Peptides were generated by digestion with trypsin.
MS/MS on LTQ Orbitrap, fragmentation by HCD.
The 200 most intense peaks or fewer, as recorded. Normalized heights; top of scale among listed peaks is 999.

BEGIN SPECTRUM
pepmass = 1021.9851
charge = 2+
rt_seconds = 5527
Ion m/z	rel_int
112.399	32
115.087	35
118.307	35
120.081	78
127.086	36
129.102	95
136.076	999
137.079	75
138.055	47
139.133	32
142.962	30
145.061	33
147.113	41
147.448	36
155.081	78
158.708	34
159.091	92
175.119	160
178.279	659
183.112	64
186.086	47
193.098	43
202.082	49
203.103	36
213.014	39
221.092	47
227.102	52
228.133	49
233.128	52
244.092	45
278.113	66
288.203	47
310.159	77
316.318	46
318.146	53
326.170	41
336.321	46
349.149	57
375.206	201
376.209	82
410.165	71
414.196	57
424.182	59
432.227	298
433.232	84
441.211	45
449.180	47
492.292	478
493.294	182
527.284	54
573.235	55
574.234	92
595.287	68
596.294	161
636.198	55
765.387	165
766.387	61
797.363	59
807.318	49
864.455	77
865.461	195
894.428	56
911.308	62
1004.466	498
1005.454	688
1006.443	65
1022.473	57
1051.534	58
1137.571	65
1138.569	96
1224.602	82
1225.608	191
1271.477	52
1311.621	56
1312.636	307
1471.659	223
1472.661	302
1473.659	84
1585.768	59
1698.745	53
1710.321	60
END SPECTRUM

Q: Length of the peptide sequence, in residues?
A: Number of residues: 19.

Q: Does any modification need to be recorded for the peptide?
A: Yes. Modification(s): carbamidomethylation on C7.

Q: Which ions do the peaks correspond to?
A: y1 175.119, y2 288.203, y4 492.292, y7 765.387, y8 864.455, y10 1137.571, y11 1224.602, y12 1311.621, y13 1471.659, b2-H2O 183.112, b5-H2O 441.211, imm(F) 120.081, imm(W) 159.091, y4 13C 493.294, y7 13C 766.387, y13 13C 1472.661, y13 13C2 1473.659

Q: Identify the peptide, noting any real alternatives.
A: LSGSNLC[+57.0215]SSSWVSADGFLR
Estimated confidence: almost certain

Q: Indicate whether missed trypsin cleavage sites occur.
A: No site was missed.

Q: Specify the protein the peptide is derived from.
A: Pre-mRNA-processing factor 40 homolog A (Prpf40a, Q9R1C7), residues 33 to 51.

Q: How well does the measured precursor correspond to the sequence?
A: The theoretical value, m/z 1021.9836, yields a relative error of +1.4 ppm.